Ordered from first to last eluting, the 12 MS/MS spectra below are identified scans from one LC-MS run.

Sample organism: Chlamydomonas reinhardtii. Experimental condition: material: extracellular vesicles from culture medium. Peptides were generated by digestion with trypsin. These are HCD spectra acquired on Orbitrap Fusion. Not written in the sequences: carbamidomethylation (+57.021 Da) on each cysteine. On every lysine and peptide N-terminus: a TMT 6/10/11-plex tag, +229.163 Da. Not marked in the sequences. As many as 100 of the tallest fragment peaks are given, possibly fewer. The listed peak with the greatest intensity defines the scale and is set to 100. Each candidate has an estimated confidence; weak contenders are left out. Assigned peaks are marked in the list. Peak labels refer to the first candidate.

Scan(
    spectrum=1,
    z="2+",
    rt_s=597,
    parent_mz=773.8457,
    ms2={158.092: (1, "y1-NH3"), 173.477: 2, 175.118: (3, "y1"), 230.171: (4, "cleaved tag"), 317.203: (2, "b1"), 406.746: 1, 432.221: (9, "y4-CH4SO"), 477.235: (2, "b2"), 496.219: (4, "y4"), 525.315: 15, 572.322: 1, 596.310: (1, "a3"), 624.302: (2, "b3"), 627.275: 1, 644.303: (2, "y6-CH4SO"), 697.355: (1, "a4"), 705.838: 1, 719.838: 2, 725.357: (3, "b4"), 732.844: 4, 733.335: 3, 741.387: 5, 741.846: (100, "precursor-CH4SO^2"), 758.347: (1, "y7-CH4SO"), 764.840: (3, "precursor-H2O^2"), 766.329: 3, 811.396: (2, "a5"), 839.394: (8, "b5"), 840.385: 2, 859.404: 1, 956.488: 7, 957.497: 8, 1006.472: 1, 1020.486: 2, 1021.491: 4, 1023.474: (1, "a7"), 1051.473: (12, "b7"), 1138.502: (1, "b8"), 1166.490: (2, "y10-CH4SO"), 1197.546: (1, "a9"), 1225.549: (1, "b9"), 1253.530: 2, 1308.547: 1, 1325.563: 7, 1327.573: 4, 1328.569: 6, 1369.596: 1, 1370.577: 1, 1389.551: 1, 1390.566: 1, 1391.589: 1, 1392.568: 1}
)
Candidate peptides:
- SCFTNPDSSM[+15.9949]R, 99%
Molecular formula: C59[13C]4H100N17[15N]O23S2
Mass error: +0.9 ppm
Bonds covered: 9 of 10
Source protein: Uncharacterized protein (CHLRE_02g144005v5, A0A2K3E3X9)
Residues: 272-282

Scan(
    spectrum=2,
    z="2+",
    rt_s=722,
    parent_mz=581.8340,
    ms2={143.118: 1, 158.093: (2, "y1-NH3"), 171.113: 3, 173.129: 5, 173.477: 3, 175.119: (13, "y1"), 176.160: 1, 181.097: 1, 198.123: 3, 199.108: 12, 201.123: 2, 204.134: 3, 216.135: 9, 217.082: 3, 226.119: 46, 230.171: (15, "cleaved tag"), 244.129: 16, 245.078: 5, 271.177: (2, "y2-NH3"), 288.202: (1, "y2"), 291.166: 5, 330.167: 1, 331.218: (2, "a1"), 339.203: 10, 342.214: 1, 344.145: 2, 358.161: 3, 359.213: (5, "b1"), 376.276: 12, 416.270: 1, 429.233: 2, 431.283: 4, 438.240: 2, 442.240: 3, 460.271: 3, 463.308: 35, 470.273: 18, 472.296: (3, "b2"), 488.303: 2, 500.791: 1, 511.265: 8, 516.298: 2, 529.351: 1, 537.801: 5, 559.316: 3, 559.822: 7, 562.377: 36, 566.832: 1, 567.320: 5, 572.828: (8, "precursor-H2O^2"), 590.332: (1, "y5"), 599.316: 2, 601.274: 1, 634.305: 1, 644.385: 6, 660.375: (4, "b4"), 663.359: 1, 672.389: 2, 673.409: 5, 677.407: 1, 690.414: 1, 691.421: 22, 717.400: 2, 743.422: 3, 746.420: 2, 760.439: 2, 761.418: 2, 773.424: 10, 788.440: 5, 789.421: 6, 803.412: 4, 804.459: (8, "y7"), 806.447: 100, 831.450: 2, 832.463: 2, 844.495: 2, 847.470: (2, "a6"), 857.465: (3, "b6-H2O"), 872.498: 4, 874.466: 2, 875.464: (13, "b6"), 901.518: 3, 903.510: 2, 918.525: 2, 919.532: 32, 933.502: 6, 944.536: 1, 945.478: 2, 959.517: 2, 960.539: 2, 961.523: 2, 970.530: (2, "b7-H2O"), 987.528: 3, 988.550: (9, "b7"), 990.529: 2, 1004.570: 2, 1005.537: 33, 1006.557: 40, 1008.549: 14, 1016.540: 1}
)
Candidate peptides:
- ELTSNTLR, 90%
Molecular formula: C46[13C]4H88N13[15N]O17
Mass error: -1.9 ppm
Bonds covered: 6 of 7
Source protein: DNA-directed RNA polymerase subunit alpha (rpoA, Q8HUH2)
Residues: 504-511

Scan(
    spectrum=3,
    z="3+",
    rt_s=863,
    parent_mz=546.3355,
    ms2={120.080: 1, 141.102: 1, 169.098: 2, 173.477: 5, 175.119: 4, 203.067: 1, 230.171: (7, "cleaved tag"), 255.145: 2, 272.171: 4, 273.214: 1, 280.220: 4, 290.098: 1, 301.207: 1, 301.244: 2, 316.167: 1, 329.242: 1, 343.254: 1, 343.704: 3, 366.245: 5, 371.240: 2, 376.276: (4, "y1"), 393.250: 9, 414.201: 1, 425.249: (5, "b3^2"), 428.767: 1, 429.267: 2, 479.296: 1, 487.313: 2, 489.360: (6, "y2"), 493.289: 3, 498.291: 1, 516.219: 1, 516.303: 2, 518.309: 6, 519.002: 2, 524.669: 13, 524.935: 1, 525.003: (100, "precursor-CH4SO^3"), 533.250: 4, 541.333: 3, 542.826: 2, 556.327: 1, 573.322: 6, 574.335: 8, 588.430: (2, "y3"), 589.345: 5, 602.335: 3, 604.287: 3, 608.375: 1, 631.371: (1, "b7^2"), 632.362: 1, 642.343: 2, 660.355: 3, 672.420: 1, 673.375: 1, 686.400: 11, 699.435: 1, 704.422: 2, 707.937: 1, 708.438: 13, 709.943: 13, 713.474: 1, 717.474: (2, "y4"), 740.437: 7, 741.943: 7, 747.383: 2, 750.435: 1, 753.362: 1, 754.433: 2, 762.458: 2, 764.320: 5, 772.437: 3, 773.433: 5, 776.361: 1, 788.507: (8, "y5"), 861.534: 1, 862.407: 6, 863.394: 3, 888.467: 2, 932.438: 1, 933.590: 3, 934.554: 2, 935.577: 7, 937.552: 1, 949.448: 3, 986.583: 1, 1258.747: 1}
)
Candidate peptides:
- KM[+15.9949]DAEVLK, 90%
Molecular formula: C64[13C]12H132N13[15N]3O20S
Mass error: +0.5 ppm
Bonds covered: 5 of 7
Source protein: Large ribosomal subunit protein uL18 C-terminal eukaryotes domain-containing protein (CHLRE_14g621450v5, A8HP55)
Residues: 189-196

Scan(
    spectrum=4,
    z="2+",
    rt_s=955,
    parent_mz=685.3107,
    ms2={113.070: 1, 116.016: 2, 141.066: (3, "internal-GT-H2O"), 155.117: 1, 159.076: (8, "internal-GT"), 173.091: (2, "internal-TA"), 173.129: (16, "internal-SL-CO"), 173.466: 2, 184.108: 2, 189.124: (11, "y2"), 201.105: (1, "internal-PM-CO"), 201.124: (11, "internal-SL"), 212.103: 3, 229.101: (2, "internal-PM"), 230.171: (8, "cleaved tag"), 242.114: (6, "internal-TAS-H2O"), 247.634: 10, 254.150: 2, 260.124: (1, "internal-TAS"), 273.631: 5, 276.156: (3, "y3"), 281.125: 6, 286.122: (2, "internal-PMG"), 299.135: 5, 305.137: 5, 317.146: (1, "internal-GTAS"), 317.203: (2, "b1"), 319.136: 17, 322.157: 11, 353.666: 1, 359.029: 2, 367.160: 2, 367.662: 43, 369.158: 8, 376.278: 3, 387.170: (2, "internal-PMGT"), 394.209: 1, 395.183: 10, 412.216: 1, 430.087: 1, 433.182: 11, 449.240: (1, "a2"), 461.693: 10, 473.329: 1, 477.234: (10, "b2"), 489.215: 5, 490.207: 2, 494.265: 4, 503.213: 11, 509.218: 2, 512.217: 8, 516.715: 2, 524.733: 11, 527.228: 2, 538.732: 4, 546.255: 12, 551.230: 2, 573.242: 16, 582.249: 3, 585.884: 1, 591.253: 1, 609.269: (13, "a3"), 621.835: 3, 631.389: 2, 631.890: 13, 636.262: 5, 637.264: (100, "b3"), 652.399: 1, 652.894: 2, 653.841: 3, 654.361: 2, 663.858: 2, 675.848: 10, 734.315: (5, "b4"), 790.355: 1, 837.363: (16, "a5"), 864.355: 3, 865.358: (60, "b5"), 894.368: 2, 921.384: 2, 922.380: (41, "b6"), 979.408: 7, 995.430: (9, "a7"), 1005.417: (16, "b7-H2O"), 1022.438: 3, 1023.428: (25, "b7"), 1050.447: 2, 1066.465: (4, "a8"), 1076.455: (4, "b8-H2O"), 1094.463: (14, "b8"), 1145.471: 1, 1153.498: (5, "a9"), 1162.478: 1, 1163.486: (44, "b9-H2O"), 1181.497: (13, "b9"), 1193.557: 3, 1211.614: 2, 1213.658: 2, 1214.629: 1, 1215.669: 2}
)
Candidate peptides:
- SCCPMGTASLG, 99%
Molecular formula: C51[13C]4H93N14[15N]O19S3
Mass error: +2.2 ppm
Bonds covered: 9 of 10

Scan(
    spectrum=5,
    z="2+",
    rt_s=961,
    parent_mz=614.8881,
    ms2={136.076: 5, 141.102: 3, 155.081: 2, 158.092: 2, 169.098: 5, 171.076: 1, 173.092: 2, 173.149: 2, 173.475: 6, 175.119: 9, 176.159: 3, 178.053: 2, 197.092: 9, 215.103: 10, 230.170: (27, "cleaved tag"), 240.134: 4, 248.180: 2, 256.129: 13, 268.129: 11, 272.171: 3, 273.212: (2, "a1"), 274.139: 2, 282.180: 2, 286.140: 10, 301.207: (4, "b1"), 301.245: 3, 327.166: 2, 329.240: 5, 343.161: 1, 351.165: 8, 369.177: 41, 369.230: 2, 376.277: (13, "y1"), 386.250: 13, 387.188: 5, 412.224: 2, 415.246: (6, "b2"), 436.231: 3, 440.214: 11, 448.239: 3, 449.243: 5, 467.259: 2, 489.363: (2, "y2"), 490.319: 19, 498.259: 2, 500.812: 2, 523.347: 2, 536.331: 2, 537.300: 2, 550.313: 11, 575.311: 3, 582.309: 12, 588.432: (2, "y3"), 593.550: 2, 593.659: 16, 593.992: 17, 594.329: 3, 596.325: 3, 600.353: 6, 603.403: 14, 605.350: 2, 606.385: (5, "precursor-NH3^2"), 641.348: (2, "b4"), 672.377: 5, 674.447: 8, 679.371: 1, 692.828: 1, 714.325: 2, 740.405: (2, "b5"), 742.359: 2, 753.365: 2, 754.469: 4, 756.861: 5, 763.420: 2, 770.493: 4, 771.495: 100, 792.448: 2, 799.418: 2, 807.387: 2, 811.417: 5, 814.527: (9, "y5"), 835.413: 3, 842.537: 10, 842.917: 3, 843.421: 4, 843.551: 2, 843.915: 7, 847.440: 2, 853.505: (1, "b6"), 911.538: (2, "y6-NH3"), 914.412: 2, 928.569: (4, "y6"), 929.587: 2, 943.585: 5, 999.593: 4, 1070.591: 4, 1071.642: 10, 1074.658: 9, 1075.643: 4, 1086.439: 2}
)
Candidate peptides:
- ANPEVLK, 90%
Molecular formula: C50[13C]8H99N11[15N]2O15
Mass error: +1.9 ppm
Bonds covered: 5 of 6
Source protein: Uncharacterized protein (CHLRE_03g146487v5, A8J2W2)
Residues: 671-677

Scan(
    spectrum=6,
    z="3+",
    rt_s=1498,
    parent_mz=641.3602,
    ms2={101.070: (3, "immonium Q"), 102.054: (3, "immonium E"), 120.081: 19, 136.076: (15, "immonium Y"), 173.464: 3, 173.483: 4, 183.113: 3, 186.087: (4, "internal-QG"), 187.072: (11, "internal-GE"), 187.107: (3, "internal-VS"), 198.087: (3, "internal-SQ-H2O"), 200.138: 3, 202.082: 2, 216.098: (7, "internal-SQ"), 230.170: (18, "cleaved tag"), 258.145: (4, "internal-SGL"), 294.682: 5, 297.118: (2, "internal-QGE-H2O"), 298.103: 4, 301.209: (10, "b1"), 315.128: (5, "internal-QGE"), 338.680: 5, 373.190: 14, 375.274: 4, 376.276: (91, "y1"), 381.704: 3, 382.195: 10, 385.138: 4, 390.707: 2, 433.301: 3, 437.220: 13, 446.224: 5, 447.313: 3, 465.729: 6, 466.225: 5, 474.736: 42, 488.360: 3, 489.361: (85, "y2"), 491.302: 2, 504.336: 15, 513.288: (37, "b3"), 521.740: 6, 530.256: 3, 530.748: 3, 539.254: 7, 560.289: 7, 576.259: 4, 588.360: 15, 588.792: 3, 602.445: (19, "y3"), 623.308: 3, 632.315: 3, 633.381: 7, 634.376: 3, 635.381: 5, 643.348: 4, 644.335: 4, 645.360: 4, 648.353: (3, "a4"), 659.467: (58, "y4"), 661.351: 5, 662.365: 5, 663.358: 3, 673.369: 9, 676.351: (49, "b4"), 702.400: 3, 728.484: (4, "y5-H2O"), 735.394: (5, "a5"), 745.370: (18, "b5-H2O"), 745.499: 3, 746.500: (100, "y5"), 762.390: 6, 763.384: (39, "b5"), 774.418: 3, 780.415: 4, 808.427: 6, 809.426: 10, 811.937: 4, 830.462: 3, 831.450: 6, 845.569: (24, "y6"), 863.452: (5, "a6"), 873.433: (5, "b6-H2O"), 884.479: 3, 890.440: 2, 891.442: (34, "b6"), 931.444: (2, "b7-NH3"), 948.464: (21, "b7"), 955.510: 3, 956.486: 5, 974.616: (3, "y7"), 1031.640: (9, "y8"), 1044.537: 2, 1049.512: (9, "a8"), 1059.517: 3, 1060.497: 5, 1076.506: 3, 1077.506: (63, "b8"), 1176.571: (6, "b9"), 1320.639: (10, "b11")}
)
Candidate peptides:
- APDYSQGEVSGLLK, 99%
Molecular formula: C80[13C]8H142N18[15N]2O27
Mass error: +1.3 ppm
Bonds covered: 12 of 13
Source protein: FAD-binding FR-type domain-containing protein (CHLRE_11g481126v5, A0A2K3D8R9)
Residues: 224-237

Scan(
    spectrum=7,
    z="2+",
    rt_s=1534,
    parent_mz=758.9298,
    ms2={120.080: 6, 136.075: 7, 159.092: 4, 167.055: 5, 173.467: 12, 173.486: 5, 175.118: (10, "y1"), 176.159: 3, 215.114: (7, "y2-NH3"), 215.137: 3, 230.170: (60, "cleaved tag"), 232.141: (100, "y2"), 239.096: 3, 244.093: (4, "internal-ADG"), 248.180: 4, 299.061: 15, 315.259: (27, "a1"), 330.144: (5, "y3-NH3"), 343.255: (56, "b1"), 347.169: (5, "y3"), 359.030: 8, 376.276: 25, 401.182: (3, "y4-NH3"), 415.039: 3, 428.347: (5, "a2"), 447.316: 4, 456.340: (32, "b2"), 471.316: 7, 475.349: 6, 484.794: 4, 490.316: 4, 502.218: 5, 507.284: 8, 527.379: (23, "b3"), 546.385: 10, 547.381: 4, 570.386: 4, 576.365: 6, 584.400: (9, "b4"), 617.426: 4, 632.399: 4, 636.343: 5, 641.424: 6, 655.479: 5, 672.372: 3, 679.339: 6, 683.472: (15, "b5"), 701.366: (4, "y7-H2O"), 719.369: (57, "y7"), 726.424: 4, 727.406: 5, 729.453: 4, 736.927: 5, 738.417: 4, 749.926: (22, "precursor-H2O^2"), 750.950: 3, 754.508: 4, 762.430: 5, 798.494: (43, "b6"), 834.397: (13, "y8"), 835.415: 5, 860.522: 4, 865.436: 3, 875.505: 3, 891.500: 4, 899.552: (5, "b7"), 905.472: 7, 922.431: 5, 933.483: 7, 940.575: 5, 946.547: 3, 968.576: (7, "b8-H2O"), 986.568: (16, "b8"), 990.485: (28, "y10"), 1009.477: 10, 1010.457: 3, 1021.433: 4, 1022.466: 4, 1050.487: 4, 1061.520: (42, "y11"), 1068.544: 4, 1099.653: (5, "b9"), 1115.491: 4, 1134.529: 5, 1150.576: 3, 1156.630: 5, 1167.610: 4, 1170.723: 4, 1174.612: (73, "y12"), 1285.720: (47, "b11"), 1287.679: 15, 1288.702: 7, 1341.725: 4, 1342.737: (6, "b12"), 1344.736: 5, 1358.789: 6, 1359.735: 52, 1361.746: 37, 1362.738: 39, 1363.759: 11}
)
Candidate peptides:
- ILAGVDTSLADGR, 99%
Molecular formula: C62[13C]4H114N17[15N]O22
Mass error: -0.6 ppm
Bonds covered: 12 of 12
Source protein: ABC transporter domain-containing protein (CHLRE_07g335400v5, A8JCJ9)
Residues: 141-153

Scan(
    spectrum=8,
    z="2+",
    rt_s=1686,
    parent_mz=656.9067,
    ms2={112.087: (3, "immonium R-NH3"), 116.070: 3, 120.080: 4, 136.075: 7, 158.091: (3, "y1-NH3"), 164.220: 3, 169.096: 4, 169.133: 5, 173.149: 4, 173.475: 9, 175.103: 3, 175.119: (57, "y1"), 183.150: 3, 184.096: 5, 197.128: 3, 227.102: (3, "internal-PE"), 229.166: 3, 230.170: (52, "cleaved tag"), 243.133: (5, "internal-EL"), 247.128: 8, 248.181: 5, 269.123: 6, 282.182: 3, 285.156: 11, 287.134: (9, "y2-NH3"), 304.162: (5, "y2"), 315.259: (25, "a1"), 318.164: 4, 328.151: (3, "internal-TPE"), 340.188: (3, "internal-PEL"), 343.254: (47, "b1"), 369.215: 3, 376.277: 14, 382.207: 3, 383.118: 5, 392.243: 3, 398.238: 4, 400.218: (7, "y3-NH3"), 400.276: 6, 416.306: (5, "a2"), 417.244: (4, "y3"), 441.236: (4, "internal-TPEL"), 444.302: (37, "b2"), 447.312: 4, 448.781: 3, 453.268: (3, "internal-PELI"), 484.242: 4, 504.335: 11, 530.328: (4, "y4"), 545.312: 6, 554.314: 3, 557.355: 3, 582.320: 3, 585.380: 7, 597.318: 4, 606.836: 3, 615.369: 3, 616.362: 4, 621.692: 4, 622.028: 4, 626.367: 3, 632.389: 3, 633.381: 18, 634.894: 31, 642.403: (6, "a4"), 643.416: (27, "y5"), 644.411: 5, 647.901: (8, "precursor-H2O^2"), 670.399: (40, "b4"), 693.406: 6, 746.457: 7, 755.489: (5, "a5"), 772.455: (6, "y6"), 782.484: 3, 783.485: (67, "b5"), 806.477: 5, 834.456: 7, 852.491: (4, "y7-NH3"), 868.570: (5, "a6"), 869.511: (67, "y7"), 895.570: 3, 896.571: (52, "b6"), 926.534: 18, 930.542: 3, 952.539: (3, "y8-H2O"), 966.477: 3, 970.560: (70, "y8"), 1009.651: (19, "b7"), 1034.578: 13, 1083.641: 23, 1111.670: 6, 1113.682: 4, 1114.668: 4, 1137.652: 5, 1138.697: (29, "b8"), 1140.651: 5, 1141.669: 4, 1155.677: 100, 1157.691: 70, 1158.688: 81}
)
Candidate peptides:
- ITPELIIER, 99%
Molecular formula: C57[13C]4H106N13[15N]O17
Mass error: +1.8 ppm
Bonds covered: 8 of 8
Source protein: Pyruvate kinase (CHLRE_03g144847v5, A0A2K3DV78)
Residues: 727-735

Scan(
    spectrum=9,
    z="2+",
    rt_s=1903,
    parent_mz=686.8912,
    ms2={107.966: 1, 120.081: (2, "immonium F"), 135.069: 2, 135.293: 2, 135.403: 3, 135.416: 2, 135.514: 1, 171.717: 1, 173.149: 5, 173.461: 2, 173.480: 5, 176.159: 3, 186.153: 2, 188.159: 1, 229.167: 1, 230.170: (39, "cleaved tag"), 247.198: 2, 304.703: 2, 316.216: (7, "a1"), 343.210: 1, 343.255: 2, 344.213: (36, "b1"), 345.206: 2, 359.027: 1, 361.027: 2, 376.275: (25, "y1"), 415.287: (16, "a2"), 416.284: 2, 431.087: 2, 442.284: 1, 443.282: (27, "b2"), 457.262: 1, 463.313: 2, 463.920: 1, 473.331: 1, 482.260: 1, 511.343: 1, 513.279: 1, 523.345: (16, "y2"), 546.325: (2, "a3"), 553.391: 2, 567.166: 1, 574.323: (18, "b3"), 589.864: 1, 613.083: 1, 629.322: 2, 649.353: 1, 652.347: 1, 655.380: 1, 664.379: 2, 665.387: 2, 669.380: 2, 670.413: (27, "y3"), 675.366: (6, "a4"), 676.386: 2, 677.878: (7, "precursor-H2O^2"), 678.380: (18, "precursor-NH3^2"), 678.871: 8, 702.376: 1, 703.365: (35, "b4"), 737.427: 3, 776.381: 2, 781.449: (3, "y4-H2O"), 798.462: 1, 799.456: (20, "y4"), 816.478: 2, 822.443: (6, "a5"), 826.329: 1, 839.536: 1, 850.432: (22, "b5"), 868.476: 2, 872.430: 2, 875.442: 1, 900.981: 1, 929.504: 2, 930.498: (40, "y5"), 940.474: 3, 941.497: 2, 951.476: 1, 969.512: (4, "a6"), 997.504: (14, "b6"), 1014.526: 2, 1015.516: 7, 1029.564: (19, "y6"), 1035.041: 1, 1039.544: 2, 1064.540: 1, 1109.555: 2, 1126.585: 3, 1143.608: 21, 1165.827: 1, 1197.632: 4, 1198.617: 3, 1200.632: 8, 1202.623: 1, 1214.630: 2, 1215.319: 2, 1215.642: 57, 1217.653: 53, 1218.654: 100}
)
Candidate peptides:
- NVMEFFK, 99%
Molecular formula: C59[13C]8H103N11[15N]2O15S
Mass error: +3.8 ppm
Bonds covered: 6 of 6

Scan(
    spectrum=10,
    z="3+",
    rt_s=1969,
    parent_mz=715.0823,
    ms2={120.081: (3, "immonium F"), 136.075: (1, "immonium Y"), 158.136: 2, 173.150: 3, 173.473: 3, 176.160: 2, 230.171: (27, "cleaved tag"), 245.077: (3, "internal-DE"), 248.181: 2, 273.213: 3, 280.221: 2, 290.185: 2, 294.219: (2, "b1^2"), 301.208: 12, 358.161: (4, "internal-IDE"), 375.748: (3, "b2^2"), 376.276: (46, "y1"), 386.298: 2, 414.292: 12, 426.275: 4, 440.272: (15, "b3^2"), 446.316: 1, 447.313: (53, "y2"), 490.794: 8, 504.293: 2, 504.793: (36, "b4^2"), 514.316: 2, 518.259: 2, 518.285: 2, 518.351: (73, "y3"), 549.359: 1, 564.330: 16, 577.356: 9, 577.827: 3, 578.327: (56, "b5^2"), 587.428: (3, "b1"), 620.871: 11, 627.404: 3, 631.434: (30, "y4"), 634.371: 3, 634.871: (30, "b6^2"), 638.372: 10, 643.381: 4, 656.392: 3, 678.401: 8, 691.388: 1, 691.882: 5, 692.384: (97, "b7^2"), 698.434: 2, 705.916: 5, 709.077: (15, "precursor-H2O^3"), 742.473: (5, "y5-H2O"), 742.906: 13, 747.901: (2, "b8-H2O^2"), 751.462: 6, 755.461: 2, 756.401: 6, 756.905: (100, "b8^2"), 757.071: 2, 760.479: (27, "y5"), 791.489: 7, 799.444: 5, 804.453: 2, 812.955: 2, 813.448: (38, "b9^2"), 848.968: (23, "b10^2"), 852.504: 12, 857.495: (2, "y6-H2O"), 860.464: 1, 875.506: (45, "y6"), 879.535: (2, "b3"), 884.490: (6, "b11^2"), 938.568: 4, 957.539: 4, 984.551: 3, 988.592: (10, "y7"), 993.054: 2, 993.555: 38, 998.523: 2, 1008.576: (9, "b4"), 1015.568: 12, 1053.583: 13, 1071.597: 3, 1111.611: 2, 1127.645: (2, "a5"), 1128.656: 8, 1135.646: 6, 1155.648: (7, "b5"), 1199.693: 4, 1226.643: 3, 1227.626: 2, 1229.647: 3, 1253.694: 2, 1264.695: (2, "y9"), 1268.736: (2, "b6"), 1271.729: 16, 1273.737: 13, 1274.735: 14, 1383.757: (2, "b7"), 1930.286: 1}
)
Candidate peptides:
- KYEEFIDELAAK, 99%
Molecular formula: C91[13C]12H162N17[15N]3O28
Mass error: +3.2 ppm
Bonds covered: 11 of 11
Source protein: prolycopene isomerase (CHLRE_16g651923v5, A0A2K3CSZ6)
Residues: 196-207

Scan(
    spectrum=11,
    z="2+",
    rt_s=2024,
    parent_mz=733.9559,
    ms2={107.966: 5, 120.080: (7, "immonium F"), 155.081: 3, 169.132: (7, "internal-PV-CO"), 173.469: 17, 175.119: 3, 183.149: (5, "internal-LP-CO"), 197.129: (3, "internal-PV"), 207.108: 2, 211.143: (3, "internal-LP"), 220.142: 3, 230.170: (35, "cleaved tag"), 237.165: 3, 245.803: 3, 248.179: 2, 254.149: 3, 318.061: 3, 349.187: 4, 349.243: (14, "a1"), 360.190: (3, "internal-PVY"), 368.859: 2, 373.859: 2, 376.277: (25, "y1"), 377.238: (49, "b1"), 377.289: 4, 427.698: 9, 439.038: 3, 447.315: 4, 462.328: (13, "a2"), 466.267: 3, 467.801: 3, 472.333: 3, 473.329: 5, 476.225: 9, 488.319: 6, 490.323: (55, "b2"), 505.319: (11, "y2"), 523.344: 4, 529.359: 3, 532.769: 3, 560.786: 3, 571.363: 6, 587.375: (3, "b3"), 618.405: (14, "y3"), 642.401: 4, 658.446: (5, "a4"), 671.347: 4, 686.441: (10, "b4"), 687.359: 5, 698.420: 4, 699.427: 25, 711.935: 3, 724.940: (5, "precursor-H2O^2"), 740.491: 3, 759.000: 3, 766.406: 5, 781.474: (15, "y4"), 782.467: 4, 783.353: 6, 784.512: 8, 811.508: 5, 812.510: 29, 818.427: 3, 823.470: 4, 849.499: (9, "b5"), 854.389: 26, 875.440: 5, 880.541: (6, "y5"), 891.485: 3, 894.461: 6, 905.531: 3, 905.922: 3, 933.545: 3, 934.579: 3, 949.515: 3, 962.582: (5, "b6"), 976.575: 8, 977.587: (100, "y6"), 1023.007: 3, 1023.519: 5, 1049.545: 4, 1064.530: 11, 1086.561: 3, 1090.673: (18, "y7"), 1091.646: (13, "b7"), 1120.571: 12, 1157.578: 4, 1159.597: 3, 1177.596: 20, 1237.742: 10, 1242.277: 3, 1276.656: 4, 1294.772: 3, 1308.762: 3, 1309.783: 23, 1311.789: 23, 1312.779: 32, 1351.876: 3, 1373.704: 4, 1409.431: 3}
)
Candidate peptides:
- FLPVYLEK, 99%
Molecular formula: C67[13C]8H117N11[15N]2O16
Mass error: +1.5 ppm
Bonds covered: 7 of 7
Source protein: pyruvate, phosphate dikinase (CHLRE_17g734548v5, A0A2K3CR97)
Residues: 870-877

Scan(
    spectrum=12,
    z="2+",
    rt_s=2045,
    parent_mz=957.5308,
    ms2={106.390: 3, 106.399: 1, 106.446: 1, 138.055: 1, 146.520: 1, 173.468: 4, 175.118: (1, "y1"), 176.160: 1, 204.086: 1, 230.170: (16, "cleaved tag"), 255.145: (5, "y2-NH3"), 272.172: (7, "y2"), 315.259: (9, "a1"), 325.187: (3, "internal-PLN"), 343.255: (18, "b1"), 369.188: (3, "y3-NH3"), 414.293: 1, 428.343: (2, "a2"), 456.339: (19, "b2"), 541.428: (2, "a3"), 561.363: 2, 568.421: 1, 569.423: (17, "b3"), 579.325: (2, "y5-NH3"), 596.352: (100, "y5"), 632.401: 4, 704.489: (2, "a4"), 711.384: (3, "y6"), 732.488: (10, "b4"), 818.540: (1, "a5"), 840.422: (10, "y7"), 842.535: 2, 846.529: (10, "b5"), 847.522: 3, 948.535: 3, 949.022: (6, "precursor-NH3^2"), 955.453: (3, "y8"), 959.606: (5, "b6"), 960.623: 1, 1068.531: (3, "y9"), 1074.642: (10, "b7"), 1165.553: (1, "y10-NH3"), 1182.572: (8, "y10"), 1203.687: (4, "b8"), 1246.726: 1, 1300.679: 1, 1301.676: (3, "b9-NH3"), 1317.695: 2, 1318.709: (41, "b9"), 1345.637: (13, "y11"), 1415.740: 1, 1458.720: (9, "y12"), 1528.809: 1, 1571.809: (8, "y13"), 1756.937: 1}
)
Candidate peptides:
- ILLYNLDEDPLNPR, 99%
Molecular formula: C84[13C]4H141N20[15N]O26
Mass error: +0.5 ppm
Bonds covered: 11 of 13
Source protein: DNA-directed RNA polymerase subunit beta N-terminal section (rpoB1, Q8HTL6)
Residues: 326-339